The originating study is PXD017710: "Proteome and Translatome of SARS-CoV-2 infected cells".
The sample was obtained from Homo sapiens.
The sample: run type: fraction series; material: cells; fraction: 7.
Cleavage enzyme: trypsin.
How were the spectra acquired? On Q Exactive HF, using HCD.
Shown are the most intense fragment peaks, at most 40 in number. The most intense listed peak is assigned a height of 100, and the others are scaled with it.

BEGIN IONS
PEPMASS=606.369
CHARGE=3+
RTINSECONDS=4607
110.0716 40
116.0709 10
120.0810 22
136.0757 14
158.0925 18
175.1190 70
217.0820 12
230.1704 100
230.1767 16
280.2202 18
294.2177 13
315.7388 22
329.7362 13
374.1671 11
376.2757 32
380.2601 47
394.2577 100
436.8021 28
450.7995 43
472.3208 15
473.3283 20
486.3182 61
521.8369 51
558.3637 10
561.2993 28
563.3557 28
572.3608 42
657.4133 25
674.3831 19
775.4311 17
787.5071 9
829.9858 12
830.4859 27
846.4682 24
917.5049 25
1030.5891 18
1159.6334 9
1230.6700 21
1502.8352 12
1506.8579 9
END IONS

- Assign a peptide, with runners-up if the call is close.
  [TMT6plex]-K[TMT6plex]AELAATLGLSER
Confidence in the match: near certain, 99%
Alternative assignments: none in contention

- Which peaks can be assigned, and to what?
  158.0925 -> y(1)-NH3; 175.1190 -> y(1); 217.0820 -> int(SE); 230.1704 -> cleaved tag; 294.2177 -> b(1)(2+); 329.7362 -> b(2)(2+); 374.1671 -> y(3)-NH3; 394.2577 -> b(3)(2+); 450.7995 -> b(4)(2+); 486.3182 -> b(5)(2+); 521.8369 -> b(6)(2+); 561.2993 -> y(5); 563.3557 -> b(7)-H2O(2+); 572.3608 -> b(7)(2+); 657.4133 -> b(9)(2+); 674.3831 -> y(6); 775.4311 -> y(7); 787.5071 -> b(3); 846.4682 -> y(8); 917.5049 -> y(9); 1030.5891 -> y(10); 1159.6334 -> y(11); 1230.6700 -> y(12)

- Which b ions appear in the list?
  b1, b2, b3, b4, b5, b6, b7 and b9.

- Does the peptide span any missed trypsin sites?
  No cut occurred after K1, so the count is 1.

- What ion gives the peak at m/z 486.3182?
  The peak at m/z 486.3182 belongs to b(5)(2+), i.e. the first 5 residues (KAELA), charge 2+.

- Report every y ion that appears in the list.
  y1, y5, y6, y7, y8, y9, y10, y11 and y12.